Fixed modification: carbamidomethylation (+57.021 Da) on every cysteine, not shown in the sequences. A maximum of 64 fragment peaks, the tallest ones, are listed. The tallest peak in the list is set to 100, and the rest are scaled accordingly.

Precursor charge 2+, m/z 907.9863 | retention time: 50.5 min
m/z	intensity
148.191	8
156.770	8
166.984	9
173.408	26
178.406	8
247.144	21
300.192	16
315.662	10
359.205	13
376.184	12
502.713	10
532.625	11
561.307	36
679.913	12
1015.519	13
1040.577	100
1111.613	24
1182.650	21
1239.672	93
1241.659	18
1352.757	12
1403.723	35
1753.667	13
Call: VFESIGAAPITQLEPSR
Posterior probability: 99%
Organism: Ferrimicrobium acidiphilum
Cleavage: one end was not made by the enzyme
Labelled peaks: y(9) 1040.577, y(12) 1239.672, y(10) 1111.613, y(11) 1182.650, b(2) 247.144, y(3) 359.205, b(3) 376.184, y(13) 1352.757

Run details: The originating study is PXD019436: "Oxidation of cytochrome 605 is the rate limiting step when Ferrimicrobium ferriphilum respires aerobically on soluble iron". Taxonomy: Ferrimicrobium acidiphilum DSM 19497. Conditions of this sample: strain: DSM 19497; material: cells. The sample was digested using trypsin. The instrument in this experiment was Orbitrap Fusion; ions were fragmented by HCD.